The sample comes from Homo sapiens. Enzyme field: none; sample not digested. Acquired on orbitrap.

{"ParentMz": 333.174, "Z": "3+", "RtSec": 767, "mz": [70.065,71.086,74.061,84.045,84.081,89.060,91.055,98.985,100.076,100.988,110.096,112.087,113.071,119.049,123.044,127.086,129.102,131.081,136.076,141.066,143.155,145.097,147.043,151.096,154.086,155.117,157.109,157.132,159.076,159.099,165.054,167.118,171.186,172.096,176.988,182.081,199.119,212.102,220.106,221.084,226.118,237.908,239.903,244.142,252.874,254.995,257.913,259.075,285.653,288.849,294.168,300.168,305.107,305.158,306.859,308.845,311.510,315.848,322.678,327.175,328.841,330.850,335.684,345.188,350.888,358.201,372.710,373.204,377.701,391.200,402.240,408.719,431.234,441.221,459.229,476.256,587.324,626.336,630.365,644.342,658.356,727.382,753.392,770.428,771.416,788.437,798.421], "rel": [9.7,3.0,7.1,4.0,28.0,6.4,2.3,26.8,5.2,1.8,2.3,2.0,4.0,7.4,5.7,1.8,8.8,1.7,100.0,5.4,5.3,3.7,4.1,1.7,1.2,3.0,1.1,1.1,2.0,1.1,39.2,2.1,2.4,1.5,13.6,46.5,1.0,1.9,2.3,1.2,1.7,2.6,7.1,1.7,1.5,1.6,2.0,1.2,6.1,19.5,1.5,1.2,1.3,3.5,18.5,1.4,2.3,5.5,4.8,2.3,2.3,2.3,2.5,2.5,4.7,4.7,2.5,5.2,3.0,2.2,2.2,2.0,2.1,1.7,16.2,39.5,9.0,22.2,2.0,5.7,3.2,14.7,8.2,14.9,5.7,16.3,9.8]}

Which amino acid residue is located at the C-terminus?
Y = tyrosine.

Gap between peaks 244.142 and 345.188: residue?
That is a gap of 101.046, so it matches threonine (T) (residue mass 101.048).

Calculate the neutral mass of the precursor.
The expression (m/z − 1.00728) × 3 evaluates to 996.500 Da.

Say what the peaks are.
y1 182.081 | b2 244.142 | b3 345.188 | b4 459.229 | b5 587.324 | b5++ 294.168 | b6 644.342 | b6++ 322.678 | b7++ 373.204 | b8++ 408.719 | b4-H2O 441.221 | b5-NH3++ 285.653 | b6-H2O 626.336 | b7-H2O 727.382 | b8-H2O 798.421 | a4 431.234 | parent-H2O+++ 327.175 | internal-NKG 300.168 | immonium T 74.061 | immonium K-NH3 84.081 | immonium R-NH3 112.087 | immonium Y 136.076

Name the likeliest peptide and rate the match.
RSTNKGTAY
Posterior probability: 0.99

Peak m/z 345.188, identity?
The signal at m/z 345.188 is annotated b3: the first 3 residues (RST), charge 1+.

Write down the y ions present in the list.
y1.

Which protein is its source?
Probable ATP-dependent RNA helicase DDX17 (DDX17, Q92841), residues 511 to 519.

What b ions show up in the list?
b2, b3, b4, b5, b6, b7 and b8.